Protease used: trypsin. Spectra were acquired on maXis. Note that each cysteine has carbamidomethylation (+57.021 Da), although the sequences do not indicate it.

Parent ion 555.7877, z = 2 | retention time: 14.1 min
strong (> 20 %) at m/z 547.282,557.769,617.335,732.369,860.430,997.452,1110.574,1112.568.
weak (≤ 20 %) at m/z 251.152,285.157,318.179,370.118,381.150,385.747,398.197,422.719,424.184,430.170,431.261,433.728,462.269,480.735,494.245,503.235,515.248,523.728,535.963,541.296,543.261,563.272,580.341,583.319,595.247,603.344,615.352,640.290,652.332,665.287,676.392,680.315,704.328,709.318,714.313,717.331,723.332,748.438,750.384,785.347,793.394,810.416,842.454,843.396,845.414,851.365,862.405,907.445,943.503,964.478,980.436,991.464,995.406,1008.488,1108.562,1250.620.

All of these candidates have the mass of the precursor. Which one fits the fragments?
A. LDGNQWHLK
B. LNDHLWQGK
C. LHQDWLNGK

C; LHQDWLNGK. For the b and y ions, the match counts are 3 for A, 2 for B and 11 for C.

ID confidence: firm
Ion assignments: b2 = 251.152, internal-LNG = 285.157, y3 = 318.179, internal-HQD = 381.150, internal-QDW = 430.170, y4 = 431.261, b4 = 494.245, internal-QDWL = 543.261, p-NH3++ = 547.282, y5 = 617.335, b5 = 680.315, y6 = 732.369, b6 = 793.394, y7-NH3 = 843.396, y7 = 860.430, b7 = 907.445, b8 = 964.478, p = 1110.574